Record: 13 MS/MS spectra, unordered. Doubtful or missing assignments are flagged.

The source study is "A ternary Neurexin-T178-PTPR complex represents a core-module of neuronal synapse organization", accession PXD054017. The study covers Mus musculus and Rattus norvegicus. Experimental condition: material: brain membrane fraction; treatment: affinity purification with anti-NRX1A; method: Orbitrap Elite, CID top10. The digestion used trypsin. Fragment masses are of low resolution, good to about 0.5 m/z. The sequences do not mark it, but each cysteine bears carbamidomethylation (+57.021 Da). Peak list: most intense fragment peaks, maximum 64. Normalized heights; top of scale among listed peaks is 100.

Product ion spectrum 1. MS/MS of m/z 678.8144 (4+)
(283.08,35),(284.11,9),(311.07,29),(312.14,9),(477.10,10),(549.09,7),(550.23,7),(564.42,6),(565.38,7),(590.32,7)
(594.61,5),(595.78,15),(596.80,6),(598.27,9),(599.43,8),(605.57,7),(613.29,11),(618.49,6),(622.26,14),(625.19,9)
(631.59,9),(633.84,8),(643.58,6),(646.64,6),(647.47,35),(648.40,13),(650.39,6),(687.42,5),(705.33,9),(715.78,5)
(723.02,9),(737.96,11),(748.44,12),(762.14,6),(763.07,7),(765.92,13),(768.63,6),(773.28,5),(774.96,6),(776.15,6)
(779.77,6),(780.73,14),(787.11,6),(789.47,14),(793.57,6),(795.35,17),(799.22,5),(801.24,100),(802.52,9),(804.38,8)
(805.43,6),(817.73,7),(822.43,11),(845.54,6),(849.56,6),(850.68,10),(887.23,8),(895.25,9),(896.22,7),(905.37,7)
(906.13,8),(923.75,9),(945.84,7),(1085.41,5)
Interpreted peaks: 283.08 -> b(7)++; 647.47 -> b(18)++; 311.07 -> a(4)+ or b(8)++; 822.43 -> a(11)+; 737.96 -> b(21)-H2O++; 564.42 -> b(7)+
Candidate peptides: {"[Acetyl]-AAPGPGAGAASGGASGGGAGAGGGASAGSGSSGVGGR": 0.60}

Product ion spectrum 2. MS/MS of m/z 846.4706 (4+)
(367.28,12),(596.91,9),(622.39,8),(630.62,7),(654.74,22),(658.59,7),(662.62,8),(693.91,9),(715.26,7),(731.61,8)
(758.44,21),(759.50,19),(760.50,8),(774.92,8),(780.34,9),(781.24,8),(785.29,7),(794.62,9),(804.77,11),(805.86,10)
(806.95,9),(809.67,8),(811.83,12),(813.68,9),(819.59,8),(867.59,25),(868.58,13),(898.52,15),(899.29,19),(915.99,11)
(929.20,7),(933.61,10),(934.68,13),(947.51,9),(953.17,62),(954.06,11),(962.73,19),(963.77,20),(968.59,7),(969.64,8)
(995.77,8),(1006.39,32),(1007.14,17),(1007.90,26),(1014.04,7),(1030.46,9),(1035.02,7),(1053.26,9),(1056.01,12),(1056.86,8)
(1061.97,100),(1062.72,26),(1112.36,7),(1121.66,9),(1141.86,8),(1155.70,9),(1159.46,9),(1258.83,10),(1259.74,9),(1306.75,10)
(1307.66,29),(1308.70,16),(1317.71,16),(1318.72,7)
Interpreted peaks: 1061.97 -> y(30)+++; 953.17 -> y(28)+++; 1006.39 -> y(20)++; 1062.72 -> y(21)++; 867.59 -> y(8)+; 962.73 -> y(19)++; 898.52 -> y(17)++; 868.58 -> y(8)+ isotope; 804.77 -> y(15)++; 1258.83 -> b(24)++; 794.62 -> b(15)++; 1141.86 -> y(23)++; 929.20 -> b(18)-H2O++; 630.62 -> b(11)++; 968.59 -> y(9)+
Candidate peptides: {"TVYYPQVHLGTISGAGMVRPTSVTPGLLQVLK": 0.90}

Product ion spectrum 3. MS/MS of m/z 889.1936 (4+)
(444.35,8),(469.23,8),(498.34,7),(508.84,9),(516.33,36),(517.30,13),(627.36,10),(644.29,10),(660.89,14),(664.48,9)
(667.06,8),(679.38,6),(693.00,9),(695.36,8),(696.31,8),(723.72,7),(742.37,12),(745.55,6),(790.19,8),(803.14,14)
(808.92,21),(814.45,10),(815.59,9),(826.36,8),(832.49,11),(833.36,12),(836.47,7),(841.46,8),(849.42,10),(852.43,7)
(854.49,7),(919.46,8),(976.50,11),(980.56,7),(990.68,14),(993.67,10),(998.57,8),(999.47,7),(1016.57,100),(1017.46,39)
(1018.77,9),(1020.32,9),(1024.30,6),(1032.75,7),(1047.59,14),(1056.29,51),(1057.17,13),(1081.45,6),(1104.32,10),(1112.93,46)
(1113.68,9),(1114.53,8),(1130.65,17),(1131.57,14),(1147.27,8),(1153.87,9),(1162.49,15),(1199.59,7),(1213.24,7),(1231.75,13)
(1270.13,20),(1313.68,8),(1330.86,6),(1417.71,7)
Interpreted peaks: 1016.57 -> y(10)+; 1056.29 -> b(21)++; 1112.93 -> b(22)++; 1017.46 -> y(10)+ isotope; 516.33 -> y(5)+; 1270.13 -> b(25)++; 1130.65 -> y(11)+; 1162.49 -> b(23)++; 1131.57 -> y(11)+ isotope; 990.68 -> b(20)-H2O++; 1231.75 -> y(12)+; 517.30 -> y(5)+ isotope; 976.50 -> b(10)-NH3+; 832.49 -> y(8)+; 627.36 -> y(6)-NH3+; 814.45 -> y(8)-H2O+; 644.29 -> y(6)+; 508.84 -> y(10)++; 998.57 -> y(10)-H2O+; 919.46 -> y(9)+; 695.36 -> b(7)+; 999.47 -> y(10)-H2O+ isotope; 498.34 -> y(5)-H2O+; 1330.86 -> y(13)+; 745.55 -> y(7)+
Candidate peptides: {"TPNNPGNPSNPGPPKTPENSLIVTNPSSTQPNSAK": 0.90}

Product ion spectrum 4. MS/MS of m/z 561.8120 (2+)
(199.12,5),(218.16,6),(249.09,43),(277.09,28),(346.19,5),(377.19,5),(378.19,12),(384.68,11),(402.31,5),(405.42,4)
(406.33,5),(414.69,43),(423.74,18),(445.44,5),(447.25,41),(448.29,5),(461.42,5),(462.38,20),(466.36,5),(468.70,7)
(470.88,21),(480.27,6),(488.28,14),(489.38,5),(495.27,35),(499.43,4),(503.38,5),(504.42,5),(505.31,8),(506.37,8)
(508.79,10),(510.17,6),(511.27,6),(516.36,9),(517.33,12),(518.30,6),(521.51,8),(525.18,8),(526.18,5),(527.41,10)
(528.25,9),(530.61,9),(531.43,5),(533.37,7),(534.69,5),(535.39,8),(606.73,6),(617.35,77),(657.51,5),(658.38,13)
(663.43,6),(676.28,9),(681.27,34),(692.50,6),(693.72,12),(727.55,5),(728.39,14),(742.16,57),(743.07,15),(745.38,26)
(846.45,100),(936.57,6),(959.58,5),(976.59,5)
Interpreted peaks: 846.45 -> y(8)+; 617.35 -> y(6)+; 414.69 -> y(8)-H2O++; 249.09 -> a(2)+; 447.25 -> y(4)+; 277.09 -> b(2)+; 745.38 -> y(7)+; 423.74 -> y(8)++; 728.39 -> y(7)-NH3+; 488.28 -> b(4)-H2O+; 658.38 -> b(6)-H2O+; 378.19 -> b(3)+; 676.28 -> b(6)+; 480.27 -> y(9)++; 218.16 -> y(2)+; 346.19 -> y(3)+; 448.29 -> y(4)+ isotope; 976.59 -> b(9)+; 959.58 -> y(9)+; 489.38 -> b(4)-H2O+ isotope
Candidate peptides: {"YLTQGITQAK": 0.99}

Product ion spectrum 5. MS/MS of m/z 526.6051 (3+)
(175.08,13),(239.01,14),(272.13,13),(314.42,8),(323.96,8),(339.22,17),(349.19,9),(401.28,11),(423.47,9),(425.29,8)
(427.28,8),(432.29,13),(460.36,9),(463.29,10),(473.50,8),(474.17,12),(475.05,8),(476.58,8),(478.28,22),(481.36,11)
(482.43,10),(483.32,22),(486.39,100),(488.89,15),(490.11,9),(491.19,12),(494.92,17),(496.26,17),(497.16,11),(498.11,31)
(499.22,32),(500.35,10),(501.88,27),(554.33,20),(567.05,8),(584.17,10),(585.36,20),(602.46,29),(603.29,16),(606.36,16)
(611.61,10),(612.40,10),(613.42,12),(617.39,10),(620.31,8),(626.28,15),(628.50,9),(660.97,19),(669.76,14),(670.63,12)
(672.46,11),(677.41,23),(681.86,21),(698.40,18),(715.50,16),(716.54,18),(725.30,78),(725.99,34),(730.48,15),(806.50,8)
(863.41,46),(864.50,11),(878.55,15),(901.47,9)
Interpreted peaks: 725.30 -> y(13)++; 863.41 -> y(8)+; 677.41 -> y(6)+; 478.28 -> y(4)+; 681.86 -> y(12)++; 716.54 -> b(13)++ or y(13)-H2O++; 698.40 -> b(6)-NH3+; 339.22 -> y(6)++; 606.36 -> y(5)+; 488.89 -> y(9)++; 432.29 -> y(8)++; 474.17 -> b(4)+; 864.50 -> y(8)+ isotope; 617.39 -> y(11)++; 901.47 -> b(8)+; 349.19 -> y(3)+; 806.50 -> y(7)+
Candidate peptides: {"KSEEQIGEAKETTK": 0.99}

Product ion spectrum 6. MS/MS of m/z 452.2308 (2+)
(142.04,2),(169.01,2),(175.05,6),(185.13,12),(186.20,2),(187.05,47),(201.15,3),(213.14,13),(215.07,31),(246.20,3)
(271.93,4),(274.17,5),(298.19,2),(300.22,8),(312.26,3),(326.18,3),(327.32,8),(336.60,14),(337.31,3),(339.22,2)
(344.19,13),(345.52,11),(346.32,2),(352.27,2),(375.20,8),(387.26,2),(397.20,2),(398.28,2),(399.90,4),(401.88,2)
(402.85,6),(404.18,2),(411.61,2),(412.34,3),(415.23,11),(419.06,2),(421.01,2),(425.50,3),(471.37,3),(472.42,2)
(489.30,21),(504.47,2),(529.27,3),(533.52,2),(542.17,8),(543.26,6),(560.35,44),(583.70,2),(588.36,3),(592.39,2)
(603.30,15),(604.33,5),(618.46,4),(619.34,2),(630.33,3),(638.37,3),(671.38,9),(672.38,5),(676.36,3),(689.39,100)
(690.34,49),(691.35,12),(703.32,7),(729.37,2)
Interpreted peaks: 689.39 -> y(6)+; 690.34 -> y(6)+ isotope; 187.05 -> a(2)+; 560.35 -> y(5)+; 215.07 -> b(2)+; 489.30 -> y(4)+; 344.19 -> b(3)+; 345.52 -> y(6)++; 415.23 -> b(4)+; 671.38 -> y(6)-H2O+; 375.20 -> y(3)+; 175.05 -> y(1)+; 274.17 -> y(2)+; 326.18 -> b(3)-H2O+; 529.27 -> b(5)+; 630.33 -> b(6)+; 471.37 -> y(4)-H2O+; 729.37 -> b(7)+; 397.20 -> b(4)-H2O+
Candidate peptides: {"DVEANTVR": 0.99}

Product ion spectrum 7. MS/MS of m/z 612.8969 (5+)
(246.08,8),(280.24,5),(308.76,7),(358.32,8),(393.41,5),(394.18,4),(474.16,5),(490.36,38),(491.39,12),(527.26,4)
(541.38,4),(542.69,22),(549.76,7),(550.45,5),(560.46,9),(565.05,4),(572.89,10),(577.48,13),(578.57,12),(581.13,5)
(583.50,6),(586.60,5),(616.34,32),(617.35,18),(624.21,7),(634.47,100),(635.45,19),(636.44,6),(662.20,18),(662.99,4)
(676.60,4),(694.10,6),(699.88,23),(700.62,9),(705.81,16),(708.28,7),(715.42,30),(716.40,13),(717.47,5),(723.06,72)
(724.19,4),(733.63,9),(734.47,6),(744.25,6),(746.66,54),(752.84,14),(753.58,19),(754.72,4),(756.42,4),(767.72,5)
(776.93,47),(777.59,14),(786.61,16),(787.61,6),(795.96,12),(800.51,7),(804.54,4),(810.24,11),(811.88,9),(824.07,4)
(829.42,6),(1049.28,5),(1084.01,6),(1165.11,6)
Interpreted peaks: 634.47 -> y(6)+; 776.93 -> b(20)+++; 490.36 -> y(4)+; 616.34 -> y(6)-H2O+; 715.42 -> y(7)-H2O+; 699.88 -> b(18)+++; 635.45 -> y(6)+ isotope; 662.20 -> b(17)+++; 786.61 -> y(8)-H2O+; 716.40 -> y(7)-H2O+ isotope; 577.48 -> y(5)+; 491.39 -> y(4)+ isotope; 811.88 -> b(14)++; 560.46 -> y(5)-NH3+; 733.63 -> y(7)+; 358.32 -> b(3)+; 583.50 -> b(10)++; 393.41 -> y(3)+; 1049.28 -> b(18)++; 676.60 -> b(12)++; 804.54 -> y(8)+
Candidate peptides: {"SRNDLIHAEEGEDRFVDLCAVGSPFAR": 0.99}

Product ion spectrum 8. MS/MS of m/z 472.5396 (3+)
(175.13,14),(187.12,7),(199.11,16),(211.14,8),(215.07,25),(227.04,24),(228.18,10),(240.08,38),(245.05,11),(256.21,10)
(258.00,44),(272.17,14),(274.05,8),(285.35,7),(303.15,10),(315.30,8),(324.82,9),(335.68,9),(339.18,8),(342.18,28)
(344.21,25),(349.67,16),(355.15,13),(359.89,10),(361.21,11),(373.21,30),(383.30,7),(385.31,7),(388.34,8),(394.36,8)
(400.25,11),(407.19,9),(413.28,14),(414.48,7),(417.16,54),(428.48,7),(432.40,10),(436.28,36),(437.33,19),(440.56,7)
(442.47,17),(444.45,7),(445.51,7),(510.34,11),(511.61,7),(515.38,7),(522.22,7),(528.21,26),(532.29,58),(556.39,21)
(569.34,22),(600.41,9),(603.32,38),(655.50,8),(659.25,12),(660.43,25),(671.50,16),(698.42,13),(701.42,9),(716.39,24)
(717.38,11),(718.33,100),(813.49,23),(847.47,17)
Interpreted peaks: 718.33 -> y(6)+; 532.29 -> y(4)+; 417.16 -> y(3)+; 603.32 -> y(5)+; 215.07 -> b(2)+; 344.21 -> b(3)+; 813.49 -> b(7)+; 569.34 -> b(5)+; 847.47 -> y(7)+; 349.67 -> b(6)++; 175.13 -> y(1)+; 698.42 -> b(6)+; 400.25 -> y(3)-NH3+; 303.15 -> y(2)+; 359.89 -> y(6)++; 407.19 -> b(7)++; 187.12 -> a(2)+
Candidate peptides: {"VDEQPEDADNQR": 0.98}

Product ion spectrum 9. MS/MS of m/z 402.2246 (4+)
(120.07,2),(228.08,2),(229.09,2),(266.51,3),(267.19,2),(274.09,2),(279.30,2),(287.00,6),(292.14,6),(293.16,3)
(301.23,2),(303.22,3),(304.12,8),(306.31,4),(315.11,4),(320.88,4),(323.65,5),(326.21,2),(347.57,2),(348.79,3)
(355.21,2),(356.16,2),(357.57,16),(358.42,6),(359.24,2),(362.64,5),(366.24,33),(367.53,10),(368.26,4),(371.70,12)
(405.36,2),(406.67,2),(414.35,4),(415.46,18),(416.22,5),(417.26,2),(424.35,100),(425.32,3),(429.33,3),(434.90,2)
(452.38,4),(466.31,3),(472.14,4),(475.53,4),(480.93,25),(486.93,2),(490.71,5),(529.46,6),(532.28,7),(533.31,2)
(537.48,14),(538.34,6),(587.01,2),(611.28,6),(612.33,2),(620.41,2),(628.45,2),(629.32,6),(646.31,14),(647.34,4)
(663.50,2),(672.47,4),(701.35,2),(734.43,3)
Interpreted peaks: 424.35 -> b(8)++; 480.93 -> y(8)++; 646.31 -> b(6)+; 304.12 -> y(2)+; 532.28 -> y(4)+; 533.31 -> y(4)+ isotope
Candidate peptides: {"RVGYLGAMLLLDER": 0.70, "FDAAKLALRWVCR": 0.15}

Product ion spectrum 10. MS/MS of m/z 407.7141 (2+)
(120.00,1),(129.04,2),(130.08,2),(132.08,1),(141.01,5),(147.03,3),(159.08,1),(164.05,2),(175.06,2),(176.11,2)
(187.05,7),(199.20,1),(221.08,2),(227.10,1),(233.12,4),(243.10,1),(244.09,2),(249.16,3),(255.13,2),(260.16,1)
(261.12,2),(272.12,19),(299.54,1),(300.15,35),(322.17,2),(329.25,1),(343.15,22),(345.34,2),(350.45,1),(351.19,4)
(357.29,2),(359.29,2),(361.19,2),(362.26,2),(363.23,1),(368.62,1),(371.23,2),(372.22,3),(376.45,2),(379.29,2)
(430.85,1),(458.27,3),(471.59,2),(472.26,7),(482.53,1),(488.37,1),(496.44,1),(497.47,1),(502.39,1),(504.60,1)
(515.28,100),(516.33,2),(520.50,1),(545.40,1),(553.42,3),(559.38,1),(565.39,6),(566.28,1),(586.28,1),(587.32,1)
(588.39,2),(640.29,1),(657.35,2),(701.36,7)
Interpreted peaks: 515.28 -> y(5)+; 300.15 -> b(2)+; 343.15 -> y(3)+; 272.12 -> a(2)+; 472.26 -> b(4)+; 701.36 -> y(6)+; 351.19 -> y(6)++; 458.27 -> y(4)+; 249.16 -> y(5)-H2O++; 175.06 -> y(1)+; 516.33 -> y(5)+ isotope
Candidate peptides: {"LWGDPAR": 0.98}

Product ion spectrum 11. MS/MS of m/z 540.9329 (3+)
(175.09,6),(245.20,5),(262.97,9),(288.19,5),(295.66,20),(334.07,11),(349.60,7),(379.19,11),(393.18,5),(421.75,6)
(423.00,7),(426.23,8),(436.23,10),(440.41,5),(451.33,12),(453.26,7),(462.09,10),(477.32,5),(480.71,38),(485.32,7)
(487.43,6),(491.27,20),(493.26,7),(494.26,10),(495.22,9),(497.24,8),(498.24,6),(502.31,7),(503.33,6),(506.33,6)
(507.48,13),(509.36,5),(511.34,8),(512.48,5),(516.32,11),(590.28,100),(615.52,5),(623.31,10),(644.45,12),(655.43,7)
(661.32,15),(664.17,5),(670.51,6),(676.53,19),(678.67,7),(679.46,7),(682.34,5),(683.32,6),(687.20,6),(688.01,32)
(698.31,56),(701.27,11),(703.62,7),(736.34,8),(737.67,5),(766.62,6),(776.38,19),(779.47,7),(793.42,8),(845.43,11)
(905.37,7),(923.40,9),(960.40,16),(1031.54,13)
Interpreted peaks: 590.28 -> y(6)+; 480.71 -> y(10)++; 688.01 -> y(14)++; 295.66 -> y(6)++; 960.40 -> y(10)+; 661.32 -> b(7)+; 507.48 -> b(11)-H2O++; 1031.54 -> b(11)+; 516.32 -> b(11)++ or y(5)-NH3+; 175.09 -> y(1)+; 288.19 -> y(2)+
Candidate peptides: {"TGSDGENLSAVGTSGIR": 0.90}

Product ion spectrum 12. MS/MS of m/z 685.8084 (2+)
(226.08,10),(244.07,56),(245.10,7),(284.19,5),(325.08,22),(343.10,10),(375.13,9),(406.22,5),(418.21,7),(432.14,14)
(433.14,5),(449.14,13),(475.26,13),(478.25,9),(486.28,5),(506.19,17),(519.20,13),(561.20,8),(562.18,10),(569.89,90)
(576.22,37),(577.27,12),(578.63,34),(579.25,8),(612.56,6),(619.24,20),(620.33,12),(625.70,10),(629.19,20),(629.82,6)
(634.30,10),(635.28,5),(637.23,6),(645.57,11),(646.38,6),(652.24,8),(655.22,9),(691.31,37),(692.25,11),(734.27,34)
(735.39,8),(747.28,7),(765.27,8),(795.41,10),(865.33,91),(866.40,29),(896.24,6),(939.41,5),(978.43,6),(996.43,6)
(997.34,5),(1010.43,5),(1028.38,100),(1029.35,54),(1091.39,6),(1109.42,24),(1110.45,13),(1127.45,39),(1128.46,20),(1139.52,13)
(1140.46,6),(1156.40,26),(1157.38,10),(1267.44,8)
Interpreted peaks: 1028.38 -> y(9)+; 865.33 -> y(8)+; 569.89 -> y(10)-H2O++; 244.07 -> y(2)+; 1029.35 -> y(9)+ isotope; 1127.45 -> b(10)+; 734.27 -> y(7)+; 578.63 -> y(10)++; 866.40 -> y(8)+ isotope; 1156.40 -> y(10)+; 1109.42 -> b(10)-H2O+; 325.08 -> b(3)-H2O+; 619.24 -> y(6)+ or b(5)-H2O+; 629.19 -> y(11)++; 1128.46 -> b(10)+ isotope; 506.19 -> b(4)+; 1110.45 -> b(10)-H2O+ isotope; 226.08 -> y(2)-H2O+; 562.18 -> y(5)+; 343.10 -> b(3)+; 1157.38 -> y(10)+ isotope; 478.25 -> a(4)+; 637.23 -> b(5)+; 1010.43 -> y(9)-H2O+
Candidate peptides: {"LTQYMDGNGM[Oxidation]PK": 0.90, "LTQYM[Oxidation]DGNGMPK": 0.10}

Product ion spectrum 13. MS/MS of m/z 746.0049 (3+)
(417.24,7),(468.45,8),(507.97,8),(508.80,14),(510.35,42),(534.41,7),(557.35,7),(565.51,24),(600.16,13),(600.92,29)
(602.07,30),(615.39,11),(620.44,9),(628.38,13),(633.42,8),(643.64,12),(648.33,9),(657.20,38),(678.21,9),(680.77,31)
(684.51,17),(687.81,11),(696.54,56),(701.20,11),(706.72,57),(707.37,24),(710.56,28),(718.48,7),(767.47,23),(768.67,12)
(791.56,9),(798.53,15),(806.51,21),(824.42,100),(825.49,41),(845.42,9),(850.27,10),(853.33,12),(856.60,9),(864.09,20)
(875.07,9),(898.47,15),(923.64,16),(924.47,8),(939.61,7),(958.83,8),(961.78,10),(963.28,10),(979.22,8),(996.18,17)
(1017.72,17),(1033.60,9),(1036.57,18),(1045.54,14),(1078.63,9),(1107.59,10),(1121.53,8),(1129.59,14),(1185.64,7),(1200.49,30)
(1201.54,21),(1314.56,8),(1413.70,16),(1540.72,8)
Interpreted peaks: 824.42 -> y(7)+; 706.72 -> b(12)++; 696.54 -> y(5)+; 510.35 -> y(4)+; 825.49 -> y(7)+ isotope; 657.20 -> b(11)++; 602.07 -> y(11)-H2O++; 1200.49 -> b(10)+; 600.92 -> b(10)++; 565.51 -> b(9)++; 767.47 -> y(6)+; 806.51 -> y(7)-H2O+; 1201.54 -> b(10)+ isotope; 864.09 -> b(15)++; 1036.57 -> y(9)+; 996.18 -> b(17)++; 923.64 -> y(8)+; 1129.59 -> b(9)+; 1107.59 -> y(10)+; 648.33 -> b(11)-H2O++; 1540.72 -> b(14)+; 924.47 -> y(8)+ isotope
Candidate peptides: {"SCNCYMEALALVGAWYTAR": 0.90}